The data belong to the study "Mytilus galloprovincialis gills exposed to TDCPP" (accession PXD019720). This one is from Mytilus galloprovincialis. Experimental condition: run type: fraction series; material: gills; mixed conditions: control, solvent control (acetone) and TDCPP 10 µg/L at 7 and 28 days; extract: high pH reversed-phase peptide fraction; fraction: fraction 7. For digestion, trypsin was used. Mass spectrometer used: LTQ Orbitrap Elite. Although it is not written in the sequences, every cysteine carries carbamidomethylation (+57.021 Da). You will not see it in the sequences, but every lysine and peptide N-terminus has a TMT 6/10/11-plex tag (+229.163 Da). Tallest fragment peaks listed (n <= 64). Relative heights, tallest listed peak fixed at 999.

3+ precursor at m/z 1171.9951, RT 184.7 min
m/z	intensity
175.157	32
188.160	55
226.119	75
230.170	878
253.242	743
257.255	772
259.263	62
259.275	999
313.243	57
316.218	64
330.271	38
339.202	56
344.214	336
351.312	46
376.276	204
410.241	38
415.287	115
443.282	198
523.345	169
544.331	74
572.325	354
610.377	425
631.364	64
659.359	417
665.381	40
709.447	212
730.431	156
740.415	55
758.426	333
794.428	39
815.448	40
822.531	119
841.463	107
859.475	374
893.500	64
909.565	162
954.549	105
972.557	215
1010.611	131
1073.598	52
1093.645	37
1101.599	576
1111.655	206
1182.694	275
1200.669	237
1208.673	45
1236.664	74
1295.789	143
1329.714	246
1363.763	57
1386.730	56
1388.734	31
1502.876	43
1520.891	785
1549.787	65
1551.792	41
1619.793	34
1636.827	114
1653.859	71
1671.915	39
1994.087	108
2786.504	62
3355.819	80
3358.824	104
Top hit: NVESVTLEVEGYSKPQLATTSLVSFK (confidence 0.99)
Mods: only the fixed ones
Monoisotopic mass: 3512.9587 Da
Bond coverage: 24 of 25
Protein: SCO-spondin (MGAL_10B040589, A0A8B6DPQ0)
Residues: 2368-2393
Observed mass: 3512.963 Da
Matched peaks: internal-PQ (226.12) | intact tag (230.17) | a1 (316.22) | internal-PQL (339.20) | b1 (344.21) | y1 (376.28) | internal-PQLA (410.24) | a2 (415.29) | b2 (443.28) | y2 (523.35) | a3 (544.33) | b3 (572.33) | y3 (610.38) | a4 (631.36) | b4 (659.36) | internal-GYSK (665.38) | y4 (709.45) | a5 (730.43) | b5-H2O (740.42) | b5 (758.43) | y5 (822.53) | b6-H2O (841.46) | b6 (859.48) | y6 (909.57) | b7-H2O (954.55) | b7 (972.56) | y7 (1010.61) | y8-H2O (1093.65) | b8 (1101.60) | y8 (1111.66) | y9 (1182.69) | b9 (1200.67) | y10 (1295.79) | b10 (1329.71) | b11 (1386.73) | y12-H2O (1502.88) | y12 (1520.89) | b12 (1549.79) | b13-NH3 (1619.79) | b13 (1636.83) | b14 (1994.09)